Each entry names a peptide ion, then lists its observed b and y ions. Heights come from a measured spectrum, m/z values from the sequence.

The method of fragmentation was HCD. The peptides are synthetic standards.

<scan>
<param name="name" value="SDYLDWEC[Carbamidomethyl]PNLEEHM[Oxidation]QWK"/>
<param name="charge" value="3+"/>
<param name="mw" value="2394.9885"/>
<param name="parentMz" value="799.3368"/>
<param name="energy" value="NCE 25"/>
<mz_array>147.113 203.066 333.192 366.130 373.176 461.251 479.214 594.241 608.286 615.782 664.309 744.324 780.320 808.845 874.388 901.885 909.362 959.398 1003.430 1015.940 1097.472 1116.514 1154.985 1230.557 1327.610 1487.641 1616.683</mz_array>
<intensity_array>30 110 50 639 10 20 80 110 30 30 270 450 50 370 50 500 30 999 90 360 90 30 10 20 240 30 10</intensity_array>
<annotation>"y1" "b2" "y2" "b3" "y5 2+" "y3" "b4" "b5" "y4" "y9 2+" "y10 2+" "y11 2+" "b6" "y12 2+" "y6" "y13 2+" "b7" "y14 2+" "y7" "y15 2+" "y16 2+" "y8" "y17 2+" "y9" "y10" "y11" "y12"</annotation>
</scan>

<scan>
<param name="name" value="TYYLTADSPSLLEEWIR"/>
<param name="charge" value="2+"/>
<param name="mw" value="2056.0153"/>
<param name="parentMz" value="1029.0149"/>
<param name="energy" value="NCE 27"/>
<mz_array>175.119 265.118 428.182 541.266 603.325 642.313 732.367 758.886 845.452 1142.620 1229.652 1344.679 1415.717 1516.764 1629.848</mz_array>
<intensity_array>107 428 714 125 107 143 143 107 161 999 678 839 820 820 250</intensity_array>
<annotation>"y1" "b2" "b3" "b4" "y4" "b5" "y5" "y13 2+" "y6" "y9" "y10" "y11" "y12" "y13" "y14"</annotation>
</scan>

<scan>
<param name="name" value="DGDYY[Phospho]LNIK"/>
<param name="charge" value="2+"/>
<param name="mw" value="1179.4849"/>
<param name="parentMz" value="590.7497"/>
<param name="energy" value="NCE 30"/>
<mz_array>147.113 173.056 260.197 288.083 374.240 447.212 451.146 487.324 504.726 533.236 694.176 730.354 893.417 1008.444 1065.465</mz_array>
<intensity_array>310 340 180 440 190 380 20 480 60 20 30 999 629 200 50</intensity_array>
<annotation>"y1" "b2" "y2" "b3" "y3" "y6 2+" "b4" "y4" "y7 2+" "y8 2+" "b5" "y5" "y6" "y7" "y8"</annotation>
</scan>